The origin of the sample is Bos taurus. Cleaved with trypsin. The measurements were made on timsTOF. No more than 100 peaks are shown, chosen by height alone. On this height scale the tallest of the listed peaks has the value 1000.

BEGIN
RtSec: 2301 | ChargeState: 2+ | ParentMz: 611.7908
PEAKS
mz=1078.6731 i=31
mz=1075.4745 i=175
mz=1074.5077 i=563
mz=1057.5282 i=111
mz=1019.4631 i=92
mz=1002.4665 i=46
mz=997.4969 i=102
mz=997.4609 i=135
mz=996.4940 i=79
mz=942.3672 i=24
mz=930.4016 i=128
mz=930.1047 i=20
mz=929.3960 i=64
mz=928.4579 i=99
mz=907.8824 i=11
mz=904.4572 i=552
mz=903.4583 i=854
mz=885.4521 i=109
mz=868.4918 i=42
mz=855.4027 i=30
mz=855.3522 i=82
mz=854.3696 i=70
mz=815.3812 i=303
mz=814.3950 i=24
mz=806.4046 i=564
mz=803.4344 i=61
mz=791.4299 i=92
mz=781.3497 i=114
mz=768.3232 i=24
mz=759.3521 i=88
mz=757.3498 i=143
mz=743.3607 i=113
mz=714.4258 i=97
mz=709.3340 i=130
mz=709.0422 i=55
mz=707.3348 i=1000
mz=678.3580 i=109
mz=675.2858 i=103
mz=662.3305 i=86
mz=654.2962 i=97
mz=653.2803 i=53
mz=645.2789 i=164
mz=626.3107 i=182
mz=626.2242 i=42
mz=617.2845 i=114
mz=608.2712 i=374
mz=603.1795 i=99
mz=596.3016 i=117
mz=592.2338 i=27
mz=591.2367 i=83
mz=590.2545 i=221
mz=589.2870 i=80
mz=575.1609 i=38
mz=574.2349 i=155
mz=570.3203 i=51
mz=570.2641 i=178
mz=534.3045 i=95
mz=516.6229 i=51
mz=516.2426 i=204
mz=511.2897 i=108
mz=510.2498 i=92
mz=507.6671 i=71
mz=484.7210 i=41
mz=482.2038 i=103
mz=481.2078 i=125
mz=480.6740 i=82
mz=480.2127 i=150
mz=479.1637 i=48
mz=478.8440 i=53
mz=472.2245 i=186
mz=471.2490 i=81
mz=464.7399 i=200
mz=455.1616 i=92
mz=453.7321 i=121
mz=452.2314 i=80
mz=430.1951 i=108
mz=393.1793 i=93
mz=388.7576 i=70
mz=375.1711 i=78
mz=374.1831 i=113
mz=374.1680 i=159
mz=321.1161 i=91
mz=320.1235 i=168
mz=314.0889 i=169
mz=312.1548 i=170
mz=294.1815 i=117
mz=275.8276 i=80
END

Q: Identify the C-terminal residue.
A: Lysine, i.e. K.

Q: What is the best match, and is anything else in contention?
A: FGDPVVQSDMK (prob. 99%)

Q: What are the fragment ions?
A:
y3: 393.18
y4: 480.21
y5: 608.27
y6: 707.33
y7: 806.40
y8: 903.46
y8++: 452.23
b3: 320.12
b5: 516.24
b7: 743.36
y3-H2O: 375.17
y5-H2O: 590.25
y5-NH3: 591.24
y8-H2O: 885.45
internal DPV: 312.15
internal VQSD: 430.20
internal PVVQS: 511.29
internal PVVQSD: 626.31
y8 iso1: 904.46

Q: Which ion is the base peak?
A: m/z 707.3348 is labelled y6, which refers to the last 6 residues (VQSDMK), charge 1+.